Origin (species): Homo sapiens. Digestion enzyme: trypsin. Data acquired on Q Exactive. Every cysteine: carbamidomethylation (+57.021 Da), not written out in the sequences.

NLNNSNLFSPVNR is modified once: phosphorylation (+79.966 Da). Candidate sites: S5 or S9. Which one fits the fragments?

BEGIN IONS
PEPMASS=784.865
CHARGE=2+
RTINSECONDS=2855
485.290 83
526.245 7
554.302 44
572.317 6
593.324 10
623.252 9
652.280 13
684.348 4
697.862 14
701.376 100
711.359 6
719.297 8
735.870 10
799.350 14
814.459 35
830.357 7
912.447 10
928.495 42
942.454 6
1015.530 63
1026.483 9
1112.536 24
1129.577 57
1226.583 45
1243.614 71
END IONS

The modification is located at S9, i.e. NLNNSNLFS(ph)PVNR. The ions y5 at 652.280, y6 at 799.350 and y7 at 912.447 fit S9 and not S5.

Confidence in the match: 0.99
Marked peaks: 485.290 y4 | 554.302 y5-H3PO4 | 652.280 y5 | 701.376 y6-H3PO4 | 735.870 parent-H3PO4++ | 799.350 y6 | 814.459 y7-H3PO4 | 912.447 y7 | 928.495 y8-H3PO4 | 1015.530 y9-H3PO4 | 1026.483 y8 | 1129.577 y10-H3PO4 | 1243.614 y11-H3PO4